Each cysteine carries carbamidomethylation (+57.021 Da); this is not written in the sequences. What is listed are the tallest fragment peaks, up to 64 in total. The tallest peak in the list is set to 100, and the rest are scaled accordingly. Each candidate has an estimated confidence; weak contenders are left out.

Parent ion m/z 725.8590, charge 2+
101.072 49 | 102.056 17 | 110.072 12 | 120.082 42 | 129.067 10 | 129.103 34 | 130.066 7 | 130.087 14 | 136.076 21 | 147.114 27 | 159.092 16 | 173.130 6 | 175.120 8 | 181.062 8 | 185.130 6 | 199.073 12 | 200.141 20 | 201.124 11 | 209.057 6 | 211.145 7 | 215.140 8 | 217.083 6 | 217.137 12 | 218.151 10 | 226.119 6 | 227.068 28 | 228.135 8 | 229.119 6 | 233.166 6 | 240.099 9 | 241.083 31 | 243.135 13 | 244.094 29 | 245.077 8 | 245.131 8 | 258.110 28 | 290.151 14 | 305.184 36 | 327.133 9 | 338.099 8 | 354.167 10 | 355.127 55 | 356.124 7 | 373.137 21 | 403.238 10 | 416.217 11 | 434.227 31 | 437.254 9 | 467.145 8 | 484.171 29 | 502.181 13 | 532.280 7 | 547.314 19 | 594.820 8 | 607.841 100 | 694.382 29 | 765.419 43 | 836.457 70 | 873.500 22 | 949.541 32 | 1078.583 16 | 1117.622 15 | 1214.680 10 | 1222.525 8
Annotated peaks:
147.114  y1
218.151  y2
305.184  y3
434.227  y4
547.314  y5
694.382  y6
765.419  y7
836.457  y8
949.541  y9
1078.583  y10
245.077  b2
373.137  b3
502.181  b4
129.103  y1-H2O
130.087  y1-NH3
200.141  y2-H2O
201.124  y2-NH3
416.217  y4-H2O
594.820  y11-H2O²⁺
227.068  b2-H2O
355.127  b3-H2O
484.171  b4-H2O
102.056  a1
217.083  a2
185.130  internal LA
215.140  internal EL-CO
240.099  internal QE-H2O
243.135  internal EL
244.094  internal DQ
258.110  internal QE
290.151  internal AAF
403.238  internal LAAF
101.072  imm Q
120.082  imm F
ID: EDQELAAFIESAK
Confidence: 0.99
Modified residues: none
Molecular formula: C63H99N15O24
Error: +3.2 ppm
Backbone bonds with an ion: 11 of 12
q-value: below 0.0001
Protein: leucine--tRNA ligase (NAM2, A0A1D8PQ56)
Measured neutral mass: 1449.703 Da
Residues whose order the peaks leave open: E1-D2

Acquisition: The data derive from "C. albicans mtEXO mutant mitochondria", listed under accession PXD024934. Source species: Candida albicans. Experimental condition: material: isolated mitochondria; extract: FASP trypsin digest. The protease used was trypsin. Acquisition: HCD on LTQ Orbitrap Elite.